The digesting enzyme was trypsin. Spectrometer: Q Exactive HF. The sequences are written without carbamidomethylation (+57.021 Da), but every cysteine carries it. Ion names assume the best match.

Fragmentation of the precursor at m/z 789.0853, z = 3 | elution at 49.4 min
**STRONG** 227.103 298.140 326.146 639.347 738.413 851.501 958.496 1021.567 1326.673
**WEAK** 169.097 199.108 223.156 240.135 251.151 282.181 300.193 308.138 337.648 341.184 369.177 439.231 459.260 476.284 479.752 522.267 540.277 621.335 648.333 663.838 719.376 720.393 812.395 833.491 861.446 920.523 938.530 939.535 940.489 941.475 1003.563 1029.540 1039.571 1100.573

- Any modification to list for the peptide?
  No.

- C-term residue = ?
  K, lysine.

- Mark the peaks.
  476.284 -> y4+, 648.333 -> y6+, 719.376 -> y7+, 861.446 -> y9+, 958.496 -> y10+, 479.752 -> y10++, 1029.540 -> y11+, 1100.573 -> y12+, 1326.673 -> y14+, 663.838 -> y14++, 326.146 -> b3+, 439.231 -> b4+, 540.277 -> b5+, 639.347 -> b6+, 738.413 -> b7+, 851.501 -> b8+, 938.530 -> b9+, 1039.571 -> b10+, 459.260 -> y4-NH3+, 940.489 -> y10-H2O+, 941.475 -> y10-NH3+, 308.138 -> b3-H2O+, 522.267 -> b5-H2O+, 621.335 -> b6-H2O+, 833.491 -> b8-H2O+, 920.523 -> b9-H2O+, 1021.567 -> b10-H2O+, 169.097 -> int AP, 199.108 -> int TP, 223.156 -> int HI-CO, 227.103 -> int PE, 240.135 -> int AAP, 251.151 -> int HI, 282.181 -> int TVV-H2O, 298.140 -> int PEA, 300.193 -> int TVV, 369.177 -> int PEAA, 939.535 -> b9+ iso1

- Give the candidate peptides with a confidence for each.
  - TSHITVVLSTPEAAPAAAGDSNKK 99%